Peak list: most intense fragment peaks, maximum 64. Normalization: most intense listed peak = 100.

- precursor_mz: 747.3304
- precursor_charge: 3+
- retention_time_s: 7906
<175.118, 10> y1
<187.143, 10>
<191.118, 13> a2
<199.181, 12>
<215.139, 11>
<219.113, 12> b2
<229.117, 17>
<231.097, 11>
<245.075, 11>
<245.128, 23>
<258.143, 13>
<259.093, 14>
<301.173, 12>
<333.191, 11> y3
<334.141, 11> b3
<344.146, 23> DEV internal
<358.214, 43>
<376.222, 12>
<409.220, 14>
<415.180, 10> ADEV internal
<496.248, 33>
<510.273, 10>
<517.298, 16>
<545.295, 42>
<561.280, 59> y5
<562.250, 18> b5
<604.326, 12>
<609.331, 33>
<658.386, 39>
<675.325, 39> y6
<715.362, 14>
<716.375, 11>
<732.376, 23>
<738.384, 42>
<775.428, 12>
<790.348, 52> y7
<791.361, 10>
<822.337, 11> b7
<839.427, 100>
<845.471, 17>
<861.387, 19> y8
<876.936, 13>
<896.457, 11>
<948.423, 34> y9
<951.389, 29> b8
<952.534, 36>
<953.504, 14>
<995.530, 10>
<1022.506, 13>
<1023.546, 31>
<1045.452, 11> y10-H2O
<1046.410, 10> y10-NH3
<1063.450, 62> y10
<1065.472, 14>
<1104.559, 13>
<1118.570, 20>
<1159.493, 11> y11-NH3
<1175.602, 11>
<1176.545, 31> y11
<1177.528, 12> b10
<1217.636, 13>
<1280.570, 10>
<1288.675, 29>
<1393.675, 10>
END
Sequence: FADEVMEEILDSADNPMTGR
Estimated confidence: 0.99
PTMs: none; Calculated monoisotopic mass: 2238.9773 Da; Intensity explained: 36%; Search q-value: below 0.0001; Observed mass: 2238.969 Da; Order taken from the database: F1-A2, E4-V5, M6-E7, P16-M17, T18-G19
Likely interfering peptide: AKDFSLILDDVAITELSFSR [z=3] - y3 409.220, y6 738.384, y7 839.427, y9 1023.546, b10 1118.570, b11 1217.636, b12 1288.675

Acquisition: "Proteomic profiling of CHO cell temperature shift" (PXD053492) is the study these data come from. The origin of the sample is Cricetulus griseus. Experimental condition: strain: CHO-K1 (monoclonal antibody producing); material: cells; medium: SFM-II; treatment: 37 °C (no shift). Cleaved with trypsin. Peptides were fragmented with HCD and the spectra were recorded on Orbitrap Eclipse.